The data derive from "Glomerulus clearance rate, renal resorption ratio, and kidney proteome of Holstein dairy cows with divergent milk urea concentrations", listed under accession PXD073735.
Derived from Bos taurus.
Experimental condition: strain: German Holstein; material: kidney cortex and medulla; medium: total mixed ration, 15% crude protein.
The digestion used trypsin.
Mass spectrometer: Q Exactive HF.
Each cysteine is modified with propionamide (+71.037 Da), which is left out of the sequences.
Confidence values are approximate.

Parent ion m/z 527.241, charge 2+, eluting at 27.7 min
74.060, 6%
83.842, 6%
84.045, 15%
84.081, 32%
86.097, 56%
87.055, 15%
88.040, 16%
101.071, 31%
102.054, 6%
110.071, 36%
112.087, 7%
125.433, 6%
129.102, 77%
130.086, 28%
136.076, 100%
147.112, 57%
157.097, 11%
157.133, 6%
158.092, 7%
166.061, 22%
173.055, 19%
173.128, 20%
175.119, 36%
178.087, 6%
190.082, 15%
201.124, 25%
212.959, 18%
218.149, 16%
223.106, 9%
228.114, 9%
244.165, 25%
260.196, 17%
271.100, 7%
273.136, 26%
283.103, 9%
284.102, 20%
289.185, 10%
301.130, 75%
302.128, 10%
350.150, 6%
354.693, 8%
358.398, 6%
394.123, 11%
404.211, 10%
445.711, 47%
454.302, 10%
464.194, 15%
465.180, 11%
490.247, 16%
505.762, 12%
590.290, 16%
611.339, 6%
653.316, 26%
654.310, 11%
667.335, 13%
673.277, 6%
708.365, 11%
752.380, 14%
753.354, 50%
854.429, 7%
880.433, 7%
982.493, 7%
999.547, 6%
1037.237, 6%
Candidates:
- YHYWDAAK (99%)
Chemical formula: C51H64N12O13 | Bond coverage: 7 of 7 | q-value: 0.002 | Protein match: Aspartate aminotransferase, cytoplasmic (GOT1, P33097) | Observed mass: 1052.467 Da | Stretches of unproven order: none
Ions assigned:
84.081: imm(K-NH3)
88.040: imm(D)
110.071: imm(H)
129.102: y1-H2O
130.086: y1-NH3
136.076: imm(Y)
147.112: y1
201.124: y2-NH3
218.149: y2
273.136: a2
289.185: y3
301.130: b2
350.150: internal-YW
404.211: y4
445.711: y7++
464.194: b3
590.290: y5
753.354: y6